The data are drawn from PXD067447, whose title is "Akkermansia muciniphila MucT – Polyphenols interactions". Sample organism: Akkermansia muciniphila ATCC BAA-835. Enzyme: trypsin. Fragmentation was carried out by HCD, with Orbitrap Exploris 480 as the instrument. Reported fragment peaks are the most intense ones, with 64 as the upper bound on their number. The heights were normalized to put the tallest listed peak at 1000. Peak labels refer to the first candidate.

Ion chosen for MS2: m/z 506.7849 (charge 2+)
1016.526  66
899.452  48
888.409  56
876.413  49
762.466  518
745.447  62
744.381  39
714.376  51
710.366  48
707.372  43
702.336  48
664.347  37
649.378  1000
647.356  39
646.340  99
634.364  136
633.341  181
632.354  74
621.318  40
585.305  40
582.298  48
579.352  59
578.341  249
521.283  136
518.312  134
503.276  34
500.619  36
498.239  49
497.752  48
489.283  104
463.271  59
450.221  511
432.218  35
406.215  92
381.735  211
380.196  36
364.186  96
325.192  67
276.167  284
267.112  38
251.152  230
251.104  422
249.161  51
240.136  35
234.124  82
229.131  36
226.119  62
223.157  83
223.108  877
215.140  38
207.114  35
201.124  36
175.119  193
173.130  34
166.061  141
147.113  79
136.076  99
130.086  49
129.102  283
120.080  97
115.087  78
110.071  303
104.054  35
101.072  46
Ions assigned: 147.113 -> y1+; 578.341 -> y4+; 649.378 -> y5+; 325.192 -> y5++; 762.466 -> y6+; 381.735 -> y6++; 463.271 -> y7++; 251.104 -> b2+; 364.186 -> b3+; 129.102 -> y1-H2O+; 130.086 -> y1-NH3+; 632.354 -> y5-NH3+; 223.108 -> a2+; 503.276 -> internal-AQFR; 101.072 -> Q immonium; 120.080 -> F immonium; 136.076 -> Y immonium
Leading candidate: SYIAQFRK - 0.95
Mods: none
Elemental formula: C47H73N13O12
Monoisotopic mass: 1011.5502 Da
Intensity explained: 51%
Backbone bonds with an ion: 5 of 7
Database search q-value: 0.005
Taxon: Akkermansia muciniphila
Order taken from the database: Q5-R7